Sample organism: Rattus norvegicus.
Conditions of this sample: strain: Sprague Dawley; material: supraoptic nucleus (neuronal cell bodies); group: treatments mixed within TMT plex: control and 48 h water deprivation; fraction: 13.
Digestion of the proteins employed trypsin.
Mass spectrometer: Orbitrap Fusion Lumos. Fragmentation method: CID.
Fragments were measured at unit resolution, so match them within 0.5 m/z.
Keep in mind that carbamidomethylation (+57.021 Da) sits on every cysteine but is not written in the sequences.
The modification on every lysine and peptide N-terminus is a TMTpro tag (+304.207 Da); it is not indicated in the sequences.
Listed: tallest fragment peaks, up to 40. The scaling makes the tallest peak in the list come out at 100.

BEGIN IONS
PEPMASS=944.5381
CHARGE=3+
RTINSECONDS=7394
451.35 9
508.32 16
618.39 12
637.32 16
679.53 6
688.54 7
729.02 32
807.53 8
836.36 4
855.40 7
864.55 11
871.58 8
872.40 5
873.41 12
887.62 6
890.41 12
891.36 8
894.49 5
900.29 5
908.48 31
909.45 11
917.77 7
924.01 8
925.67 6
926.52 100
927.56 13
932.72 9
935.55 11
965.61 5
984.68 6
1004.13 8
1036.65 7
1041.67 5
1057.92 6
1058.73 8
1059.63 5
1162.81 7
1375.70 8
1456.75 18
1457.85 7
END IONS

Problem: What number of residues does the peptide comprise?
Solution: It contains 23 residues.

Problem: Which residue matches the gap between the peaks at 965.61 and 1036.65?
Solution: gap=71.04; residue=alanine (A); residue mass=71.04

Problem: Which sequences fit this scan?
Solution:
* VTLPGVSGDVNLPEIATGGLEGK	99%

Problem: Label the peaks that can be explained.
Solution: 729.02 -> b12++, 1456.75 -> b12, 637.32 -> y3, 508.32 -> y2, 618.39 -> b3, 864.55 -> y6, 451.35 -> y1, 1004.13 -> b18-H2O++, 1375.70 -> y11, 807.53 -> y5, 871.58 -> b6, 688.54 -> y11++, 1457.85 -> b12 isotope, 1162.81 -> b21++, 1036.65 -> y8, 984.68 -> b17++, 679.53 -> y11-H2O++, 1041.67 -> b19++, 965.61 -> y7

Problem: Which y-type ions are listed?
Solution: y1, y2, y3, y5, y6, y7, y8 and y11.